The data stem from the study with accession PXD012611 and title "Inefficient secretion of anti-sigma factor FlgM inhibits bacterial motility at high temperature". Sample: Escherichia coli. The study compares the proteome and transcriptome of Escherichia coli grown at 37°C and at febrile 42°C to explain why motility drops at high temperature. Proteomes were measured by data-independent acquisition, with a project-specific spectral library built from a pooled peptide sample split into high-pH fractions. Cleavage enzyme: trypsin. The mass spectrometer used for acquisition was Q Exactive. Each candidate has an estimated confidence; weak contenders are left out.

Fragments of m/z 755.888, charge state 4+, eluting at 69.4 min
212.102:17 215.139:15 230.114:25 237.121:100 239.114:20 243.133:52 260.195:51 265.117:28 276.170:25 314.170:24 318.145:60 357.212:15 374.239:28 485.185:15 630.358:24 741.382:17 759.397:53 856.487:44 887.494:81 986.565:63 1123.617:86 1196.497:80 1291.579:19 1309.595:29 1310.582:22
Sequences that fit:
  ATYTQTHMDFIIEAFKHVKENAANIK (0.90)
Modifications: none | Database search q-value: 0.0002 | From protein: Tryptophanase (tnaA, P0A853) | Protein's organism: Escherichia coli | Neutral mass: 3019.523 Da
Identified fragments: 212.102 [internal TQ-H2O] | 215.139 [internal IE-CO] | 230.114 [internal TQ] | 237.121 [internal TY-CO] | 239.114 [internal TH] | 243.133 [internal IE] | 260.195 [y2] | 265.117 [internal TY] | 276.170 [internal FK] | 314.170 [internal IEA] | 318.145 [b3-H2O] | 357.212 [y3-NH3] | 374.239 [y3] | 630.358 [y6] | 741.382 [y7-H2O] | 759.397 [y7] | 856.487 [y15^2+] | 887.494 [y8] | 986.565 [y9] | 1123.617 [y10] | 1196.497 [b10] | 1291.579 [b11-H2O] | 1309.595 [b11]